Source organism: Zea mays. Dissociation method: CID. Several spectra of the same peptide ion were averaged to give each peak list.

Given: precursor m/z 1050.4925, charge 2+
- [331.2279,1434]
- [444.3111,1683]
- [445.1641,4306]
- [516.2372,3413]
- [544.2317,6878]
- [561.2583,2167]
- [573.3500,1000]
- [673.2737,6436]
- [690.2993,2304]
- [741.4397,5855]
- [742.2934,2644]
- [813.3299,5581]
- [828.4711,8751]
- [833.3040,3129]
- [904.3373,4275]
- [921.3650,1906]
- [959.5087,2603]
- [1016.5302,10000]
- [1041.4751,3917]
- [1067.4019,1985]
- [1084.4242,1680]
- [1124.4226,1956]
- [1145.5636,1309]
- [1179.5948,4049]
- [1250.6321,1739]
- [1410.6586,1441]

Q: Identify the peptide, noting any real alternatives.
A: {"QFADVEC(cam)AYGMSPAELLAK": "almost certain"}

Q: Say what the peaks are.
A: 331.2279 y3 +LAK | 444.3111 y4 +L | 573.3500 y5 +E | 741.4397 y7 +PA | 828.4711 y8 +S | 959.5087 y9 +M | 1016.5302 y10 +G | 1179.5948 y11 +Y | 1250.6321 y12 +A | 1410.6586 y13 +C(cam) | 561.2583 b5 | 690.2993 b6 +E | 921.3650 b8 +C(cam)A | 1084.4242 b9 +Y | 445.1641 b4-NH3 | 544.2317 b5-NH3 | 673.2737 b6-NH3 | 833.3040 b7-NH3 | 904.3373 b8-NH3 | 1067.4019 b9-NH3 | 1124.4226 b10-NH3 | 1041.4751 precursor-H2O^2

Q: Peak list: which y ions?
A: y3, y4, y5, y7, y8, y9, y10, y11, y12 and y13.